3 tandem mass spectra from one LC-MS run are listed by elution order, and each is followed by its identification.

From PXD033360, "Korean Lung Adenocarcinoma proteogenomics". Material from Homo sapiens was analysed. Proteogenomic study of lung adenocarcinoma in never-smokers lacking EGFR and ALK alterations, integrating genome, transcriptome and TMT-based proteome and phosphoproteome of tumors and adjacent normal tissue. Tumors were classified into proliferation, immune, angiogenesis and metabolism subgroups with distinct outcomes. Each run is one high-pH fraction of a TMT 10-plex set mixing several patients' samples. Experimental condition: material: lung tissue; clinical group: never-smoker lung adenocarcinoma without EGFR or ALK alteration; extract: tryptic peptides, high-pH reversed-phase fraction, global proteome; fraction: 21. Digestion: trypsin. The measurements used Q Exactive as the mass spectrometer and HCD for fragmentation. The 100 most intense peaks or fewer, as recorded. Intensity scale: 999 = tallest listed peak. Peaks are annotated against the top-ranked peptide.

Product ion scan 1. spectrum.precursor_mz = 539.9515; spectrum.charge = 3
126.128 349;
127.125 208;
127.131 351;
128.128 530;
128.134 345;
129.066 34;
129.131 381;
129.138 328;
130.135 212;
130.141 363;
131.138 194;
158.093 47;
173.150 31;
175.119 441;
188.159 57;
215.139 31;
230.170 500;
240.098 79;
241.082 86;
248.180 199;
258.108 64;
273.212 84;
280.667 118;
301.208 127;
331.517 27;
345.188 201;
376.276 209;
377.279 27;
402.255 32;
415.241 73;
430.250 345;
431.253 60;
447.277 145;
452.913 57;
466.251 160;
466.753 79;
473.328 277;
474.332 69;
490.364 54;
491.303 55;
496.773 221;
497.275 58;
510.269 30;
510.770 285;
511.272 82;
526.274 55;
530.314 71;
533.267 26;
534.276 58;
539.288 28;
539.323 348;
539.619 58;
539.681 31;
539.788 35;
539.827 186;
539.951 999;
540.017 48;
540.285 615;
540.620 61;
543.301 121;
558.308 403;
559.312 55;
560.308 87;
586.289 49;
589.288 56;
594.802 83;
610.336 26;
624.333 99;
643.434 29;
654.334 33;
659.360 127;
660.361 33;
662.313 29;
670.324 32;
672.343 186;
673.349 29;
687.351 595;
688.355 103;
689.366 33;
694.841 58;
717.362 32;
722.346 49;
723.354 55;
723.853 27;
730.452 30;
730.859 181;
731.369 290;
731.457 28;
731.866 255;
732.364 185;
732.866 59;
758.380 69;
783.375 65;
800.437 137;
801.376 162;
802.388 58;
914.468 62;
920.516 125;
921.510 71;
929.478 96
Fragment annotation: 126.128 = reporter, 127.125 = reporter, 127.131 = reporter, 128.128 = reporter, 128.134 = reporter, 129.131 = reporter, 129.138 = reporter, 130.135 = reporter, 130.141 = reporter, 131.138 = reporter, 158.093 = y1-NH3, 175.119 = y1, 230.170 = whole tag, 258.108 = internal Q[+0.9840]Q, 273.212 = a1, 280.667 = y4++, 301.208 = b1, 345.188 = y5++, 402.255 = a2, 415.241 = y3-NH3, 430.250 = b2, 431.253 = b2 isotope, 466.251 = y7++, 466.753 = y7++ isotope, 530.314 = a3, 534.276 = precursor-NH3+++, 539.951 = precursor+++, 540.285 = precursor+++ isotope, 540.620 = precursor+++ 2nd isotope, 543.301 = y4-NH3, 558.308 = b3, 559.312 = b3 isotope, 586.289 = y9-NH3++, 594.802 = y9++, 659.360 = a4, 660.361 = a4 isotope, 670.324 = b4-NH3, 672.343 = y5-NH3, 673.349 = y5-NH3 isotope, 687.351 = b4, 688.355 = b4 isotope, 800.437 = b5, 914.468 = y7-NH3, 929.478 = b6
Plausible peptides:
- [+229.1629]-AQ[+0.9840]QELEEQTRR | 99%
Modified residues: a TMT 6/10/11-plex tag on the N-terminus and deamidation on Q2 | Calculated monoisotopic mass: 1616.8321 Da | Precursor error: +0.4 ppm

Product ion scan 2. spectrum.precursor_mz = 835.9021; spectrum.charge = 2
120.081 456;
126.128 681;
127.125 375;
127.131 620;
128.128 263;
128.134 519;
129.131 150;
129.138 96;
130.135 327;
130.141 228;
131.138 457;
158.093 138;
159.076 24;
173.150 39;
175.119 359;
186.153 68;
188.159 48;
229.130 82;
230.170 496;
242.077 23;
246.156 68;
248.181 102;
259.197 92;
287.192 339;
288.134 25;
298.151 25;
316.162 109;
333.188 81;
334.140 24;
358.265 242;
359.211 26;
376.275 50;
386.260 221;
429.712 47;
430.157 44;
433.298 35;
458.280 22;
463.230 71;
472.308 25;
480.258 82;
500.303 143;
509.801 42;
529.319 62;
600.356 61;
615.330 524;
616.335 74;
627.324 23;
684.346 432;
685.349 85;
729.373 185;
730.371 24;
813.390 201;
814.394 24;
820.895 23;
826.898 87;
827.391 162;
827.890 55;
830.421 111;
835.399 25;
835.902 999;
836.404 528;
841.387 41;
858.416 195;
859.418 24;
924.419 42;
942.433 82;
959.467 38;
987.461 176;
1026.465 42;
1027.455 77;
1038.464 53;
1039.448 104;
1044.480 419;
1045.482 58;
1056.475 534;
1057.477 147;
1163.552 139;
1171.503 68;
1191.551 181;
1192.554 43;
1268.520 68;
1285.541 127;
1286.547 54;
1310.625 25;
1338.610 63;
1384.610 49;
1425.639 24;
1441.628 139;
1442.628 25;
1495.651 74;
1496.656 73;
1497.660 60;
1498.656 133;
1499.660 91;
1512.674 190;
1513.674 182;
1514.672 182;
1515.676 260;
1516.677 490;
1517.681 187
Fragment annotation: 120.081 = imm. F, 126.128 = reporter, 127.125 = reporter, 127.131 = reporter, 128.128 = reporter, 128.134 = reporter, 129.131 = reporter, 129.138 = reporter, 130.135 = reporter, 130.141 = reporter, 131.138 = reporter, 158.093 = y1-NH3, 159.076 = internal SA, 175.119 = y1, 229.130 = y2-NH3, 230.170 = whole tag, 246.156 = y2, 259.197 = a1, 287.192 = b1, 316.162 = y3-NH3, 333.188 = y3, 334.140 = internal EGF, 358.265 = a2, 386.260 = b2, 430.157 = internal NEEG, 463.230 = y4-NH3, 472.308 = a3, 480.258 = y4, 500.303 = b3, 615.330 = b4, 616.335 = b4 isotope, 627.324 = y5, 684.346 = y6, 685.349 = y6 isotope, 729.373 = b5, 730.371 = b5 isotope, 813.390 = y7, 814.394 = y7 isotope, 826.898 = precursor-H2O++, 827.391 = precursor-NH3++, 827.890 = precursor-NH3++ isotope, 830.421 = a6, 835.902 = precursor++, 836.404 = precursor++ isotope, 841.387 = b6-NH3, 858.416 = b6, 859.418 = b6 isotope, 924.419 = y8-H2O, 942.433 = y8, 959.467 = a7, 987.461 = b7, 1026.465 = b8-H2O, 1027.455 = b8-NH3, 1038.464 = y9-H2O, 1039.448 = y9-NH3, 1044.480 = b8, 1045.482 = b8 isotope, 1056.475 = y9, 1057.477 = y9 isotope, 1163.552 = a9, 1171.503 = y10, 1191.551 = b9, 1192.554 = b9 isotope, 1268.520 = y11-NH3, 1285.541 = y11, 1286.547 = y11 isotope, 1310.625 = a10, 1338.610 = b10, 1384.610 = y12, 1425.639 = b11
Plausible peptides:
- [+229.1629]-GVNDNEEGFFSAR | 99%
Modified residues: a TMT 6/10/11-plex tag on the N-terminus | Calculated monoisotopic mass: 1669.7899 Da | Precursor error: -0.2 ppm

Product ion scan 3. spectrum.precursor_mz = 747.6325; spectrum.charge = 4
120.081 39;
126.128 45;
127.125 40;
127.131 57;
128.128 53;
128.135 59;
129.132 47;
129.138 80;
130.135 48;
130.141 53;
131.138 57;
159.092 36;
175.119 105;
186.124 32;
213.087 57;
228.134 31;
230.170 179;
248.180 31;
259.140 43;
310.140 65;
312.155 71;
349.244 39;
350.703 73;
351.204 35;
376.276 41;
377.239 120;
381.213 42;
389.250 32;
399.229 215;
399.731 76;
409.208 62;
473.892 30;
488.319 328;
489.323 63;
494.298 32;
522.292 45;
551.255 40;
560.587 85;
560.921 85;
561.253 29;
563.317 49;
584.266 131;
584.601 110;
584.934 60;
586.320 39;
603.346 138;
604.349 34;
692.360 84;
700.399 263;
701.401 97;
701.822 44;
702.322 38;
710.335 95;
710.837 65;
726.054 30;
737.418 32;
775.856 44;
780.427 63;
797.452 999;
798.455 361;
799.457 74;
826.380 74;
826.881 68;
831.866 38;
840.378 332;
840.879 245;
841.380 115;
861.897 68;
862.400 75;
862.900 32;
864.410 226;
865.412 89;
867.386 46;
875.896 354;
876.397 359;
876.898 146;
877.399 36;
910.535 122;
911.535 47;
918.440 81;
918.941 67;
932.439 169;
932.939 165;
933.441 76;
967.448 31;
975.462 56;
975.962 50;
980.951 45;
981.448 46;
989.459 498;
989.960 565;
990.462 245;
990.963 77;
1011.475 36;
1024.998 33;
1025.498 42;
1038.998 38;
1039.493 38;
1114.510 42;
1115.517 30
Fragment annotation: 120.081 = imm. F, 126.128 = reporter, 127.125 = reporter, 127.131 = reporter, 128.128 = reporter, 128.135 = reporter, 129.132 = reporter, 129.138 = reporter, 130.135 = reporter, 130.141 = reporter, 131.138 = reporter, 159.092 = imm. W, 175.119 = y1, 186.124 = y3-H2O++, 213.087 = internal PD, 228.134 = internal LN, 230.170 = whole tag, 259.140 = y2-NH3, 310.140 = internal PPD, 312.155 = internal PDV, 349.244 = a1, 350.703 = y6++, 351.204 = y6++ isotope, 377.239 = b1, 389.250 = y3, 399.229 = y7++, 399.731 = y7++ isotope, 409.208 = internal PPDV, 473.892 = b9+++, 488.319 = y4, 489.323 = y4 isotope, 522.292 = internal PPDVL, 560.587 = b11+++, 560.921 = b11+++ isotope, 561.253 = b11+++ 2nd isotope, 563.317 = b2, 584.266 = b12+++, 584.601 = b12+++ isotope, 584.934 = b12+++ 2nd isotope, 586.320 = y5-NH3, 603.346 = y5, 604.349 = y5 isotope, 692.360 = b3, 700.399 = y6, 701.401 = y6 isotope, 701.822 = b9-NH3++, 702.322 = b9-NH3++ isotope, 710.335 = b9++, 710.837 = b9++ isotope, 775.856 = b10++, 780.427 = y7-NH3, 797.452 = y7, 798.455 = y7 isotope, 799.457 = y7 2nd isotope, 831.866 = b11-NH3++, 840.378 = b11++, 840.879 = b11++ isotope, 841.380 = b11++ 2nd isotope, 864.410 = b5, 865.412 = b5 isotope, 867.386 = b12-NH3++, 875.896 = b12++, 876.397 = b12++ isotope, 876.898 = b12++ 2nd isotope, 877.399 = b12++ 3rd isotope, 910.535 = y8, 911.535 = y8 isotope, 932.439 = b13++, 932.939 = b13++ isotope, 933.441 = b13++ 2nd isotope, 980.951 = b14-NH3++, 981.448 = b14-NH3++ isotope, 989.459 = b14++, 989.960 = b14++ isotope, 990.462 = b14++ 2nd isotope, 990.963 = b14++ 3rd isotope, 1011.475 = b6, 1038.998 = b15++, 1039.493 = b15++ isotope
Plausible peptides:
- [+229.1629]-FWEGDFHRDMEALNVLPPDVLTR with an M+1 precursor | 99%
Modified residues: a TMT 6/10/11-plex tag on the N-terminus | Calculated monoisotopic mass: 2985.5010 Da